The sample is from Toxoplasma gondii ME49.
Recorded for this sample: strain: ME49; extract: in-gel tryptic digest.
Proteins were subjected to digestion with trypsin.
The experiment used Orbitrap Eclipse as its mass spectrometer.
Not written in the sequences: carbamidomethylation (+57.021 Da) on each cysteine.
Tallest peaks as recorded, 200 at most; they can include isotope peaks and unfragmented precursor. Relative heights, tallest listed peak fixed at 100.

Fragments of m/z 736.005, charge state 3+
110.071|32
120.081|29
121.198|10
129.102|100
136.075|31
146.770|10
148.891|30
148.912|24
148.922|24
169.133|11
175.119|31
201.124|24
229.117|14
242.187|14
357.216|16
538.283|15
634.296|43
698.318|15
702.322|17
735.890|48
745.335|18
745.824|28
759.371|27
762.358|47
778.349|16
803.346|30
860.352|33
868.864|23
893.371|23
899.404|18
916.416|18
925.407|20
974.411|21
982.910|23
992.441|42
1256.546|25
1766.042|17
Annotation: 762.358 = y7 | 634.296 = y6 | 860.352 = y15-NH3++ | 110.071 = immonium H | 175.119 = y1 | 803.346 = y14++ | 120.081 = immonium F | 745.824 = y13++ | 1256.546 = y11 | 201.124 = int. DL-CO | 982.910 = y17++ | 868.864 = y15++ | 974.411 = y17-NH3++ | 925.407 = y16++ | 899.404 = y8 | 745.335 = y7-NH3 | 916.416 = y16-H2O++ | 702.322 = y12++ | 778.349 = b13-NH3++ | 357.216 = b3 | 698.318 = y18+++ | 229.117 = int. DL | 242.187 = b2
Shortlist: {"LKDLMDSFNENHQAEAMGR": "high"}
Modified residues: none
Molecular formula: C91H144N28O32S2
Theoretical neutral mass: 2204.9943 Da
Bond coverage: 12 of 18
Protein: Vesicle-associated membrane protein, putative (TGME49_230430, A0A125YLL7)
Location: 111-129
Organism: Toxoplasma gondii
Neutral mass: 2204.993 Da
Order not shown by the fragments: N9-N11, A14-G18